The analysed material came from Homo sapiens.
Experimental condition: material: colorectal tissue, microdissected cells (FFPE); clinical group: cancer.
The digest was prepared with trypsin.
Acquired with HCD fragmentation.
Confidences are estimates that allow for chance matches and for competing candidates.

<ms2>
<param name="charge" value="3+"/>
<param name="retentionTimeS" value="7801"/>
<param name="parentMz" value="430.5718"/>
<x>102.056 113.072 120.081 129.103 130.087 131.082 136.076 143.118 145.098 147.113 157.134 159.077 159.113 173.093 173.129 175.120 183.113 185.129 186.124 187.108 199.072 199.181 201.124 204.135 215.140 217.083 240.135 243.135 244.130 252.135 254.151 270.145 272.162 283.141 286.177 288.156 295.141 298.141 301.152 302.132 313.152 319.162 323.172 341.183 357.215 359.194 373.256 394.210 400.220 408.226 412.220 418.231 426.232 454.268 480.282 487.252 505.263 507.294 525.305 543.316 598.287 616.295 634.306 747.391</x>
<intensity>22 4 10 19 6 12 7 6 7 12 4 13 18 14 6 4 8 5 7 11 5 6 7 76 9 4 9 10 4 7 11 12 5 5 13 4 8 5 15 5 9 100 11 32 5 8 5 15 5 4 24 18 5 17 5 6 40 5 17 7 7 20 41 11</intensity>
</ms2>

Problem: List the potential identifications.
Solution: ASVTALIESVN(+0.98)GK 0.99

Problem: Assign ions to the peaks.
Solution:
319.162  y3
204.135  y2
634.306  y6
505.263  y5
341.183  b4-H2O
412.220  b5-H2O
102.056  Imm-E
616.295  y6-H2O
129.103  y1-H2O
418.231  y4
525.305  b6-H2O
301.152  y3-H2O
173.093  int TA
159.077  b2
286.177  int TAL
131.082  a2
147.113  y1
270.145  int SVT-H2O
187.108  y2-NH3
747.391  y7
254.151  int VTA-H2O
243.135  int IE
240.135  b3-H2O
215.140  int IE-CO
183.113  int VT-H2O
359.194  b4
201.124  int VT
543.316  b6
145.098  int TA-CO
186.124  y2-H2O
130.087  y1-NH3
487.252  y5-H2O
173.129  int VT-CO
302.132  y3-NH3
400.220  y4-H2O
272.162  int VTA
185.129  int AL
199.072  int ES-H2O
217.083  int ES
157.134  int AL-CO
288.156  int SVT
244.130  y5-H2O^2